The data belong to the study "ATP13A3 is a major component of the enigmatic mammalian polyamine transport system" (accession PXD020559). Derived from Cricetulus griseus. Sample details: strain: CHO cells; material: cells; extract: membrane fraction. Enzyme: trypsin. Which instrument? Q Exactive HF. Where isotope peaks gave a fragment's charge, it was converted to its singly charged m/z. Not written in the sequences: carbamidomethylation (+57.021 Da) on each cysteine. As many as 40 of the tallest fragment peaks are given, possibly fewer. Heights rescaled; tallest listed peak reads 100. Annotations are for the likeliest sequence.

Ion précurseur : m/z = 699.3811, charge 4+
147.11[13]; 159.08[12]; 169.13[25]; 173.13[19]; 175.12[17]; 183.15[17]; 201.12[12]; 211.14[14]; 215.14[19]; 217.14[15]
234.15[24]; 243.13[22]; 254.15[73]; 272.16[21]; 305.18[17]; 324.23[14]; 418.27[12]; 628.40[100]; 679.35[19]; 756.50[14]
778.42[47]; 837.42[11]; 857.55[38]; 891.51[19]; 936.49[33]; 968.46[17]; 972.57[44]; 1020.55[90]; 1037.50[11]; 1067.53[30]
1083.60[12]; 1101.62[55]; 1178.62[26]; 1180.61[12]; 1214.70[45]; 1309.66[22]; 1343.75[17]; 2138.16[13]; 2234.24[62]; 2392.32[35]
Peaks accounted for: y1 147.11 | y2 234.15 | y3 305.18 | y4 418.27 | y6 628.40 | y7 756.50 | y8 857.55 | y9 972.57 | y10 1101.62 | y11 1214.70 | y12 1343.75 | y20 2234.24 | y22 2392.32 | b2 159.08 | b3 272.16 | y4-17(2+) 201.12 | y10-18 1083.60 | b3-18 254.15 | b22-17(2+) 1180.61 | internal PL-28 183.15 | internal PL 211.14 | internal IE-28 215.14 | internal IE 243.13 | internal PLL 324.23 | internal PPNRDV 679.35
Ranking:
* ASLMSAPPNRDVVIEIEDTKPLLASK (prob. 99%)
Theoretical neutral mass: 2793.4946 Da
Precursor error: +0.2 ppm
Intensity explained: 65%
Backbone bonds with an ion: 15 of 25
Measured neutral mass: 2793.495 Da
Residues the ladder does not order: A1-S2, S5-A6, P7-I14, P21-L22